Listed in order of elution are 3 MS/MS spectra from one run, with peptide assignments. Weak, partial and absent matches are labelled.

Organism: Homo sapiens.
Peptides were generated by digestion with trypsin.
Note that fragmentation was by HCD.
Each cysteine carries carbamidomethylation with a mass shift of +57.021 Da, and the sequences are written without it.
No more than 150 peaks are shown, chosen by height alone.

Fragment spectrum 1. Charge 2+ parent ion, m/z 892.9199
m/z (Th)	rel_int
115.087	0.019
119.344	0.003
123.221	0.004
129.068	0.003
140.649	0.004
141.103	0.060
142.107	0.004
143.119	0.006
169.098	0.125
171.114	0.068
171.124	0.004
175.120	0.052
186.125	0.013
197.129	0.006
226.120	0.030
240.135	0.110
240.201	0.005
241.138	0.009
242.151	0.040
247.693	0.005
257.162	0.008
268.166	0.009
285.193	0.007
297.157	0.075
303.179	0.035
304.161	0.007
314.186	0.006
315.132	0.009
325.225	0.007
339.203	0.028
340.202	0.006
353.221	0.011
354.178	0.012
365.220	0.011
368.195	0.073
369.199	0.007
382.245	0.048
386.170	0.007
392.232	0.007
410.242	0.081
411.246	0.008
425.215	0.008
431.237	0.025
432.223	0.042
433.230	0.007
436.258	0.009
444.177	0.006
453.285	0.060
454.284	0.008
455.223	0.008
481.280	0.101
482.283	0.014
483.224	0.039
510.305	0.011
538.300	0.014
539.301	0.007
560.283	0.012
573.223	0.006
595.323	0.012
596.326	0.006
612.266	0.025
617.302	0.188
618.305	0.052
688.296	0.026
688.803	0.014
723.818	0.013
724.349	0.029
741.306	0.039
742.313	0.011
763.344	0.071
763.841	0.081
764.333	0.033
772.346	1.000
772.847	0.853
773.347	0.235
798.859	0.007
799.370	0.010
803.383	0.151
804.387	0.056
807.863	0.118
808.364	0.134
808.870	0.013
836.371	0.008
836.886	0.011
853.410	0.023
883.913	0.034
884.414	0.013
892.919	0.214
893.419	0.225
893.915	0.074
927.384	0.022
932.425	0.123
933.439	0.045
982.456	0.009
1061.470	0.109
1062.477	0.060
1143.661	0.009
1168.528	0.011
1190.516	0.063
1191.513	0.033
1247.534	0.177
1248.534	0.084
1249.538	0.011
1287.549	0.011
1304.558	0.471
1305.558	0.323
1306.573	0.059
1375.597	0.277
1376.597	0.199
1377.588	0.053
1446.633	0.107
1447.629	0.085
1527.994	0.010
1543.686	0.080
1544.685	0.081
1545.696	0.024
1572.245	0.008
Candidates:
- LGAPAAGGEEEWGQQ(deam)QR, about even
- LGAPAAGGEEEWGQ(deam)QQR, less likely
The doubt is over which residue is modified.
Fragment assignments for the leading candidate: 129.068 [int GA], 141.103 [int AP-CO], 142.107 [int AP-CO isotope], 143.119 [a2+], 169.098 [int AP], 171.114 [b2+], 175.120 [y1+], 226.120 [int GAP], 240.135 [int APA], 241.138 [int APA isotope], 242.151 [b3+], 297.157 [int GAPA], 303.179 [y2+], 315.132 [int GQQ(deam)], 339.203 [b4+], 354.178 [int PAAGG], 382.245 [a5+], 386.170 [int QQ(deam)Q], 392.232 [b5-H2O+], 410.242 [b5+], 411.246 [b5+ isotope], 432.223 [y3+], 433.230 [y3+ isotope], 453.285 [a6+], 454.284 [a6+ isotope], 481.280 [b6+], 482.283 [b6+ isotope], 483.224 [int PAAGGE], 510.305 [a7+], 538.300 [b7+], 539.301 [b7+ isotope], 560.283 [y4+], 595.323 [b8+], 596.326 [b8+ isotope], 617.302 [y5+], 618.305 [y5+ isotope], 688.296 [y12++], 688.803 [y12++ isotope], 723.818 [y13++], 763.344 [y14-H2O++], 763.841 [y14-H2O++ isotope], 772.346 [y14++], 772.847 [y14++ isotope], 773.347 [y14++ 2nd isotope], 798.859 [y15-H2O++], 803.383 [y6+], 804.387 [y6+ isotope], 807.863 [y15++], 808.364 [y15++ isotope], 808.870 [y15++ 2nd isotope], 836.371 [y16++], 853.410 [b10+], 883.913 [precursor-H2O++], 884.414 [precursor-H2O++ isotope], 892.919 [precursor++], 893.419 [precursor++ isotope], 893.915 [precursor++ 2nd isotope], 932.425 [y7+], 982.456 [b11+], 1061.470 [y8+], 1062.477 [y8+ isotope], 1168.528 [b12+], 1190.516 [y9+], 1191.513 [y9+ isotope], 1247.534 [y10+], 1248.534 [y10+ isotope], 1249.538 [y10+ 2nd isotope], 1304.558 [y11+], 1305.558 [y11+ isotope], 1375.597 [y12+], 1376.597 [y12+ isotope], 1446.633 [y13+], 1447.629 [y13+ isotope], 1543.686 [y14+], 1544.685 [y14+ isotope], 1545.696 [y14+ 2nd isotope]

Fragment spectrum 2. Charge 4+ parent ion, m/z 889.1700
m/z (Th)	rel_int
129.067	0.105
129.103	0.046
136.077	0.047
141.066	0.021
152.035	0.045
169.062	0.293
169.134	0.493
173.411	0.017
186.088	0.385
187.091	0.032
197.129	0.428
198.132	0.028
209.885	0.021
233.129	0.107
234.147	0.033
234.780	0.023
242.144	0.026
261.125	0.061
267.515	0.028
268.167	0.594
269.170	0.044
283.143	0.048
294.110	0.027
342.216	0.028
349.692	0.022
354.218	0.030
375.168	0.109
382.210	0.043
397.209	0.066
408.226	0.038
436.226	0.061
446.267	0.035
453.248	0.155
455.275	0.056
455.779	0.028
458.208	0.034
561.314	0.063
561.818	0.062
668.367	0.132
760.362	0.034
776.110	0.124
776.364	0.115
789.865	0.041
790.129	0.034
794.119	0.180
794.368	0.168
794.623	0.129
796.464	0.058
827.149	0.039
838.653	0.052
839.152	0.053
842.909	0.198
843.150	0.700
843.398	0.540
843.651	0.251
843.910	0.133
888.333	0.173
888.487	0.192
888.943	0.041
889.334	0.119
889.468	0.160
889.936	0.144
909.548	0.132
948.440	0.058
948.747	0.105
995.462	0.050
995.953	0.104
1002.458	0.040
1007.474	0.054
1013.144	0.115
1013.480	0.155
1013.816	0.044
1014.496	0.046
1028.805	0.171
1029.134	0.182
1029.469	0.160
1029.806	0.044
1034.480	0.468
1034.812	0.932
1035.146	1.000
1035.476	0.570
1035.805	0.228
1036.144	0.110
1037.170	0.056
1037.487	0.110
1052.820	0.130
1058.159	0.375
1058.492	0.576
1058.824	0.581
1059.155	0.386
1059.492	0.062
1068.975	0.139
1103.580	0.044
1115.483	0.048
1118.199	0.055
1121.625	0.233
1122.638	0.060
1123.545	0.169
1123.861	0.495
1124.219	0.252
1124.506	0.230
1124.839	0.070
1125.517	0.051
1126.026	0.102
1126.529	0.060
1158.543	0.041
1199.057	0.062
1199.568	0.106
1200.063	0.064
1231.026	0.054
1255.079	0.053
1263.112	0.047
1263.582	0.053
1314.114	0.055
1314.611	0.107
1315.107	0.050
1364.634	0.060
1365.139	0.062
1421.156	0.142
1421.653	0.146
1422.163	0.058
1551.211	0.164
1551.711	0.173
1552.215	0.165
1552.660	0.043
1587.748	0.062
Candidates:
- GQPVAPYNTTQFLM(ox)DDHDQEEPDLKTGLYSK, highly likely
Fragment assignments: 129.103 [y1-H2O+], 136.077 [imm(Y)], 169.062 [b2-NH3+], 186.088 [b2+], 187.091 [b2+ isotope], 234.147 [y2+], 268.167 [int PVA], 269.170 [int PVA isotope], 283.143 [b3+], 354.218 [a4+], 375.168 [int PYN], 382.210 [b4+], 397.209 [y3+], 436.226 [b5-NH3+], 446.267 [y8-H2O++], 453.248 [b5+], 455.275 [y8++], 455.779 [y8++ isotope], 561.314 [y10++], 561.818 [y10++ isotope], 668.367 [y6+], 796.464 [y7+], 909.548 [y8+], 995.462 [y17++], 1034.480 [y26+++], 1034.812 [y26+++ isotope], 1035.146 [y26+++ 2nd isotope], 1035.476 [y26+++ 3rd isotope], 1058.159 [y27+++], 1058.492 [y27+++ isotope], 1058.824 [y27+++ 2nd isotope], 1059.155 [y27+++ 3rd isotope], 1068.975 [y18++], 1121.625 [y10+], 1122.638 [y10+ isotope], 1123.545 [y29+++], 1199.057 [y20++], 1199.568 [y20++ isotope], 1200.063 [y20++ 2nd isotope], 1421.156 [y24++], 1421.653 [y24++ isotope], 1422.163 [y24++ 2nd isotope], 1551.211 [y26++], 1551.711 [y26++ isotope], 1552.215 [y26++ 2nd isotope]

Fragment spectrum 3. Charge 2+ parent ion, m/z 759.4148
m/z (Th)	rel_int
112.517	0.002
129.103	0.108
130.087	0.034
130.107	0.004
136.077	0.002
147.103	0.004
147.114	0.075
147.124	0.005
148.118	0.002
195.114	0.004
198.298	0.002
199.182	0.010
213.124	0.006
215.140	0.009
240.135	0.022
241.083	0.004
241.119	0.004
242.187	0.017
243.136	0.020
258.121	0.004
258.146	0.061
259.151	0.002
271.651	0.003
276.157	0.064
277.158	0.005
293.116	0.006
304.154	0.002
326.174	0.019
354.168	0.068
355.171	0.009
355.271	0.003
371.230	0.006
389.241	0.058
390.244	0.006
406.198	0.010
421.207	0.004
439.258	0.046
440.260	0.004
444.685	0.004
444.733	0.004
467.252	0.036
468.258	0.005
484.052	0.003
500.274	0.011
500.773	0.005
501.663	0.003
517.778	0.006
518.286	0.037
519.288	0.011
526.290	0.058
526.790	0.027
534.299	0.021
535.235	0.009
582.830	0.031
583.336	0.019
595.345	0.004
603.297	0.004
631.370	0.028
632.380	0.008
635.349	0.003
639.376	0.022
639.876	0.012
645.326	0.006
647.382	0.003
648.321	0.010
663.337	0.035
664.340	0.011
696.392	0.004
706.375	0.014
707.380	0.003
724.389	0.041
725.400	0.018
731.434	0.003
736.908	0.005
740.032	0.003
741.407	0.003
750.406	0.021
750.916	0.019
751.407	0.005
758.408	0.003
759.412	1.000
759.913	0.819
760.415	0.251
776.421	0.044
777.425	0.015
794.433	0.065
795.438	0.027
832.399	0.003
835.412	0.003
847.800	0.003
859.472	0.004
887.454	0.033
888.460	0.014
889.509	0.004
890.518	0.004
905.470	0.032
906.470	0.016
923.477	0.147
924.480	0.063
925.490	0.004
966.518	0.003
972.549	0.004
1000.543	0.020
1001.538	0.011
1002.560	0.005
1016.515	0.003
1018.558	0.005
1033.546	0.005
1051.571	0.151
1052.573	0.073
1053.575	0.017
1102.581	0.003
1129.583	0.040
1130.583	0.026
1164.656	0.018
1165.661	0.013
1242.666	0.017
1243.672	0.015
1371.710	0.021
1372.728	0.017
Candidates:
- (pyro)-QELIKEYLELEK, almost certain
Fragment assignments: 129.103 [y1-H2O+], 130.087 [y1-NH3+], 130.107 [y1-H2O+ isotope], 136.077 [imm(Y)], 147.114 [y1+], 148.118 [y1+ isotope], 215.140 [int EL-CO], 241.083 [b2+], 242.187 [int IK], 243.136 [int EL], 258.146 [y2-H2O+], 259.151 [y2-H2O+ isotope], 276.157 [y2+], 277.158 [int YL], 293.116 [int EY], 326.174 [a3+], 354.168 [b3+], 355.171 [b3+ isotope], 355.271 [int LIK], 371.230 [y3-H2O+], 389.241 [y3+], 390.244 [y3+ isotope], 406.198 [int EYL], 421.207 [int KEY], 439.258 [a4+], 440.260 [a4+ isotope], 467.252 [b4+], 468.258 [b4+ isotope], 500.274 [y4-H2O+], 517.778 [y8-NH3++], 518.286 [y4+], 519.288 [y4+ isotope], 526.290 [y8++], 526.790 [y8++ isotope], 534.299 [int IKEY], 582.830 [y9++], 583.336 [y9++ isotope], 595.345 [b5+], 631.370 [y5+], 632.380 [y5+ isotope], 639.376 [y10++], 639.876 [y10++ isotope], 696.392 [a6+], 706.375 [b6-H2O+], 707.380 [b6-H2O+ isotope], 724.389 [b6+], 750.406 [precursor-H2O++], 759.412 [precursor++], 759.913 [precursor++ isotope], 760.415 [precursor++ 2nd isotope], 776.421 [y6-H2O+], 777.425 [y6-H2O+ isotope], 794.433 [y6+], 795.438 [y6+ isotope], 887.454 [b7+], 888.460 [b7+ isotope], 905.470 [y7-H2O+], 906.470 [y7-H2O+ isotope], 923.477 [y7+], 924.480 [y7+ isotope], 925.490 [y7+ 2nd isotope], 972.549 [a8+], 1000.543 [b8+], 1001.538 [b8+ isotope], 1051.571 [y8+], 1052.573 [y8+ isotope], 1053.575 [y8+ 2nd isotope], 1129.583 [b9+], 1130.583 [b9+ isotope], 1164.656 [y9+], 1165.661 [y9+ isotope], 1242.666 [b10+], 1243.672 [b10+ isotope], 1371.710 [b11+]